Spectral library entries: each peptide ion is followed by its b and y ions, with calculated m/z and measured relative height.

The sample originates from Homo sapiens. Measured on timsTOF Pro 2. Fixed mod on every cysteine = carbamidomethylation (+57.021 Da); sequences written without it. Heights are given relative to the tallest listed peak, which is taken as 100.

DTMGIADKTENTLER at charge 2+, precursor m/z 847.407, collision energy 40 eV
(405.144 98.1) b4
(417.246 85.9) y3
(518.228 85.3) b5
(589.265 44.9) b6
(704.292 62.8) b7
(761.379 23.1) y6
(832.387 89.1) b8
(862.427 59.0) y7
(933.435 66.7) b9
(990.521 66.7) y8
(1105.548 78.2) y9
(1176.520 100.0) b11
(1176.585 74.4) y10
(1346.691 54.5) y12

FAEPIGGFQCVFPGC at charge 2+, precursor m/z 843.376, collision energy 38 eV
(236.070 96.7) y2
(333.123 100.0) y3
(348.155 48.9) b3
(445.208 45.0) b4
(480.191 91.2) y4
(558.292 82.4) b5
(615.314 48.9) b6
(672.335 75.8) b7
(739.290 43.9) y6
(819.404 39.6) b8
(867.349 55.5) y7
(947.462 53.3) b9
(1071.439 75.3) y9
(1107.493 48.9) b10
(1206.561 65.9) b11
(1338.597 39.0) y12
(1353.630 51.1) b12

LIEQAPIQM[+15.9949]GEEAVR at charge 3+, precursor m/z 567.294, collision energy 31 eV
(356.218 100.0) b3
(474.267 51.2) y4
(484.277 62.1) b4
(555.314 59.1) b5
(573.285 88.7) y10++
(603.310 54.2) y5
(608.803 63.5) y11++
(652.366 91.1) b6
(660.331 71.9) y6
(765.451 58.6) b7
(807.367 68.9) y7
(935.425 54.7) y8
(1145.562 38.9) y10

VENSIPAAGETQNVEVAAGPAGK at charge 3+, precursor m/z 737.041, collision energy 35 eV
(275.171 44.8) y3
(286.164 45.2) y7++
(343.161 55.9) b3
(372.224 62.3) y4
(429.246 74.8) y5
(430.193 97.5) b4
(500.283 82.9) y6
(543.277 100.0) b5
(571.320 60.8) y7
(621.328 61.9) y13++
(640.330 45.6) b6
(670.388 50.5) y8
(711.367 26.0) b7
(714.360 80.8) y15++
(782.404 44.8) b8
(799.431 61.6) y9
(833.923 37.4) y18++
(898.499 23.1) y10
(968.468 27.1) b10
(1012.542 27.1) y11
(1069.516 37.0) b11
(1140.601 16.0) y12

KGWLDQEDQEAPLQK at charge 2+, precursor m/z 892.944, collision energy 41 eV
(485.287 72.1) b4
(485.308 100.0) y4
(556.345 85.1) y5
(600.314 50.9) b5
(972.442 57.1) b8
(1300.580 91.3) b11
(1300.602 79.5) y11

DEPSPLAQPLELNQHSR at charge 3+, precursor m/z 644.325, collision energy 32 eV
(245.077 85.2) b2
(429.162 100.0) b4
(751.907 80.2) y13++
(795.423 50.5) y14++
(843.950 78.0) y15++
(883.438 68.1) y7
(1093.575 50.5) y9

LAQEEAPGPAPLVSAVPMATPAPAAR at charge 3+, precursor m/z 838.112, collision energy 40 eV
(291.672 54.6) y6++
(313.187 44.7) b3
(414.246 39.1) y4
(442.230 27.3) b4
(491.761 57.2) y10++
(541.295 46.7) y11++
(571.272 39.5) b5
(582.336 55.6) y6
(642.309 100.0) b6
(683.383 38.8) y7
(754.421 44.1) y8
(774.932 43.1) y16++
(796.384 42.8) b8
(885.461 59.2) y9
(893.436 39.5) b9
(936.014 45.7) y20++
(964.473 36.5) b10
(982.514 66.1) y10
(1081.582 22.7) y11
(1152.619 26.3) y12
(1174.610 35.8) b12
(1239.651 14.8) y13
(1273.679 42.8) b13
(1431.748 40.1) b15

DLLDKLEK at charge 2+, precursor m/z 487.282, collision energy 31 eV
(229.118 25.8) b2
(342.202 32.7) b3
(389.239 61.3) y3
(457.229 40.5) b4
(517.334 68.8) y4
(585.324 35.8) b5
(632.361 79.9) y5
(698.408 28.1) b6
(745.445 100.0) y6
(827.451 65.2) b7
(858.529 17.3) y7

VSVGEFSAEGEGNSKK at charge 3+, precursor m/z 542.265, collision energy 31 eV
(424.709 28.8) y8++
(503.744 39.0) y10++
(533.304 42.0) y5
(577.278 68.7) y11++
(619.309 31.9) b6
(670.310 85.9) y13++
(706.341 46.6) b7
(719.368 56.7) y7
(719.844 45.1) y14++
(763.360 100.0) y15++
(848.411 25.1) y8
(919.448 28.2) y9
(1006.480 29.8) y10
(1153.548 8.9) y11
(1339.612 29.4) y13

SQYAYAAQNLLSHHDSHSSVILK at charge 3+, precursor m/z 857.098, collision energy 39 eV
(379.161 50.0) b3
(450.198 76.2) b4
(613.262 29.3) b5
(630.328 86.0) y11++
(907.979 37.2) y16++
(943.498 20.1) y17++
(979.016 100.0) y18++
(1060.548 64.0) y19++
(1096.066 89.0) y20++
(1212.091 75.6) b22++
(1259.649 73.8) y11

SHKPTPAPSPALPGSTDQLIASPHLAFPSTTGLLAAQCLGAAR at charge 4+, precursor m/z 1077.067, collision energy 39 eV
(647.329 52.0) y6
(648.346 77.3) b6
(775.388 69.3) y7
(846.425 100.0) y8
(917.462 38.7) y9
(1030.546 64.6) y10
(1077.563 96.7) b22++

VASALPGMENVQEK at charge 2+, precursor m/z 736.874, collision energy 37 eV
(258.145 67.8) b3
(329.182 42.1) b4
(404.214 85.1) y3
(442.266 33.9) b5
(596.340 47.9) b7
(617.325 53.7) y5
(727.381 34.3) b8
(746.368 46.3) y6
(856.423 26.9) b9
(934.430 33.9) y8
(970.466 49.6) b10
(1031.483 100.0) y9
(1144.567 25.6) y10
(1215.604 10.3) y11
(1302.636 36.8) y12

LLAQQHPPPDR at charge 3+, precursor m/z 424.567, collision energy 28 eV
(387.199 37.7) y3
(423.714 46.4) y7++
(484.251 90.7) y4
(487.744 58.8) y8++
(523.262 52.7) y9++
(579.804 49.6) y10++
(581.304 100.0) y5
(718.363 41.5) y6
(846.422 26.4) y7
(1045.517 14.5) y9